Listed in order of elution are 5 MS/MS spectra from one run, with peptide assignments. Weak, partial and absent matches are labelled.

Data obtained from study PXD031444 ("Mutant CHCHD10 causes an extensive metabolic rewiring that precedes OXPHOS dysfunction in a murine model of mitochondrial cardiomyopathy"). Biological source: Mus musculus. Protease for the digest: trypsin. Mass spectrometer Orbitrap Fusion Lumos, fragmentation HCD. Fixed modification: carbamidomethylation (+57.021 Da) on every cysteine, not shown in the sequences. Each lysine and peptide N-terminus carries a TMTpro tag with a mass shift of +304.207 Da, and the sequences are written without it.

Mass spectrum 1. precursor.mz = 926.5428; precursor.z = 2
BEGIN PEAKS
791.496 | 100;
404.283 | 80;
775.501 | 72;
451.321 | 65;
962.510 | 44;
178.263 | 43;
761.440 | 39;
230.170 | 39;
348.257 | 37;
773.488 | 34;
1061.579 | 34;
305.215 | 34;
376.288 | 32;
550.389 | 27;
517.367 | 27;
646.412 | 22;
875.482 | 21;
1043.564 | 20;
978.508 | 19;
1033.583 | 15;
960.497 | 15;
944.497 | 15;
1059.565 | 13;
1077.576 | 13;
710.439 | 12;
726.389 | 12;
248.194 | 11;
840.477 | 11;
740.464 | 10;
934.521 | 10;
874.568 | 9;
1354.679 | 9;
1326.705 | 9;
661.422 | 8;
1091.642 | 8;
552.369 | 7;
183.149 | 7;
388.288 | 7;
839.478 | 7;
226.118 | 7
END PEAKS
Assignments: 305.215 -> intact tag, 376.288 -> a1, 404.283 -> b1, 451.321 -> y1, 517.367 -> b2, 550.389 -> y2, 646.412 -> b3, 661.422 -> y3-NH3, 761.440 -> b4, 773.488 -> y4-H2O, 791.496 -> y4, 875.482 -> b5, 934.521 -> a6, 944.497 -> b6-H2O, 962.510 -> b6, 1033.583 -> a7, 1043.564 -> b7-H2O, 1061.579 -> b7, 1091.642 -> y7
Top hit: VLEDNSVP(ox)QVK
How sure: toss-up, 50%
Precursor neutral mass: 1851.071 Da

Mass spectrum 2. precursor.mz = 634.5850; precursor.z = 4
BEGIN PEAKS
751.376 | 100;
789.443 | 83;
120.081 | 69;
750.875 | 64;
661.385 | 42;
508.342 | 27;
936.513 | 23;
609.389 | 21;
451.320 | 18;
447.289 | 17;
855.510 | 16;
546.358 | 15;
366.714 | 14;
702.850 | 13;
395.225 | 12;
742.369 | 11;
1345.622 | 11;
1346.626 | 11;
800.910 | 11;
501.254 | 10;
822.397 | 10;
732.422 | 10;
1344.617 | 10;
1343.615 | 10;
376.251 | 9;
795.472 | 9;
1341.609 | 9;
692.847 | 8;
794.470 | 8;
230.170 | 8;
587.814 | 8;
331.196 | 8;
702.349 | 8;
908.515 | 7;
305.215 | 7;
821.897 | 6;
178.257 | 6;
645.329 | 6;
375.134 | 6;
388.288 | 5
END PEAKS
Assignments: 120.081 -> imm. F, 305.215 -> intact tag, 376.251 -> b1, 447.289 -> b2, 451.320 -> y1, 508.342 -> y2, 546.358 -> b3, 609.389 -> y3, 645.329 -> y9 2+, 661.385 -> b4, 702.349 -> y10 2+, 702.850 -> y10 2+ iso1, 732.422 -> b5, 750.875 -> y11 2+, 751.376 -> y11 2+ iso1, 789.443 -> b6, 794.470 -> y5, 908.515 -> a7, 936.513 -> b7
Top hit: AAVDAGFVPNDMQVGQTGK + a sodium ion in place of a proton (+21.982 Da) (site open)
How sure: very likely, 90%
Source protein: Electron transfer flavoprotein subunit alpha, mitochondrial (Etfa, Q99LC5)
Organism: Mus musculus
Precursor neutral mass: 2534.311 Da

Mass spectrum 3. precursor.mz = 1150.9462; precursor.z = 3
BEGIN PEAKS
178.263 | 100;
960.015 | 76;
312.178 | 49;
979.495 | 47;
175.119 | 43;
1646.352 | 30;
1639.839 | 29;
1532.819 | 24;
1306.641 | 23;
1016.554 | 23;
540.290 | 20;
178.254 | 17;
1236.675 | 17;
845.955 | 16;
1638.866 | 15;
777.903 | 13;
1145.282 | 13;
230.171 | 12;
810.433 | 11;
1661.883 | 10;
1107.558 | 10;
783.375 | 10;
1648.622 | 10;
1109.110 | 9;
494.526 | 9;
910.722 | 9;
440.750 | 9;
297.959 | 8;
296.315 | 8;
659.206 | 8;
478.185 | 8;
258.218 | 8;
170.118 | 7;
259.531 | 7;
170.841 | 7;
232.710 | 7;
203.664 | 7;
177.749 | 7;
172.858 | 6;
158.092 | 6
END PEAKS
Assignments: 158.092 -> y1-NH3, 175.119 -> y1, 312.178 -> y2, 540.290 -> y4, 783.375 -> y6, 810.433 -> b8 2+, 845.955 -> b9 2+, 960.015 -> b11 2+, 979.495 -> y8, 1016.554 -> b12 2+, 1107.558 -> y9, 1145.282 -> parent-NH3 3+, 1236.675 -> b16 2+, 1306.641 -> y11, 1532.819 -> y13, 1638.866 -> b23 2+
Top hit: QKEVNENFAIDLIAQQPVNEVEHR plus a sodium ion in place of a proton (+21.982 Da), site not determined
How sure: toss-up, 40%
Precursor neutral mass: 3449.817 Da

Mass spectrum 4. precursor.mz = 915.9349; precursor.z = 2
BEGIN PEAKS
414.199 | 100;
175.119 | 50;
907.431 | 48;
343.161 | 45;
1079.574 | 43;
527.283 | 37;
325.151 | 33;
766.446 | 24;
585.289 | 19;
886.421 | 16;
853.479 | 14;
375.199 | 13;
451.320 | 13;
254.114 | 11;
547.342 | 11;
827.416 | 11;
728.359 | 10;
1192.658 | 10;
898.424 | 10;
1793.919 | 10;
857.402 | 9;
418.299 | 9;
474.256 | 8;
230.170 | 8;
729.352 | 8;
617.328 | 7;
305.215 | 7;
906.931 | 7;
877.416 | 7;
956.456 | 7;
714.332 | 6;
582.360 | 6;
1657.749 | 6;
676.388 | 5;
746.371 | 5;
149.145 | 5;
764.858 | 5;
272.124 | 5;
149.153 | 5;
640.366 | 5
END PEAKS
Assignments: 175.119 -> y1, 305.215 -> intact tag, 375.199 -> y3, 418.299 -> b1, 585.289 -> b2, 617.328 -> y5, 714.332 -> b3, 728.359 -> y6-H2O, 746.371 -> y6, 827.416 -> b4, 857.402 -> y7-H2O, 906.931 -> parent-H2O 2+, 956.456 -> b5
Top hit: IEELEEEIEAER with a calcium ion in place of two protons (+37.947 Da); the site is not settled
How sure: toss-up, 45%
Other possibilities: IEELEEELEAER plus a calcium ion in place of two protons (+37.947 Da), site not determined - toss-up, 45%
Mass alone cannot separate the I and L versions.
Precursor neutral mass: 1829.855 Da

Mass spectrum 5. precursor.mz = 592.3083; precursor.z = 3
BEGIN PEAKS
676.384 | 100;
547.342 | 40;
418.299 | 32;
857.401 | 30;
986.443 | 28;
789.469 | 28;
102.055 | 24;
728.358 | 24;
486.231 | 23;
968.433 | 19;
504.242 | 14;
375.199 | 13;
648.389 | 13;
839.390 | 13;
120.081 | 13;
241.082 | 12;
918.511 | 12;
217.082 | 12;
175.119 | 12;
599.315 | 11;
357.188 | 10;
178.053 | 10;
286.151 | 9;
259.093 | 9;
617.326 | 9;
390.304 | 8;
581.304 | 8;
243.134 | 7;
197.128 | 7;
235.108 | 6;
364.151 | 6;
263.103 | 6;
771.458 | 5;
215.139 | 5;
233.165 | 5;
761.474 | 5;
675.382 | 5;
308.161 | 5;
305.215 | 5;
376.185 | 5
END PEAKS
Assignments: -
Top hit: no peptide assigned
Precursor neutral mass: 1773.903 Da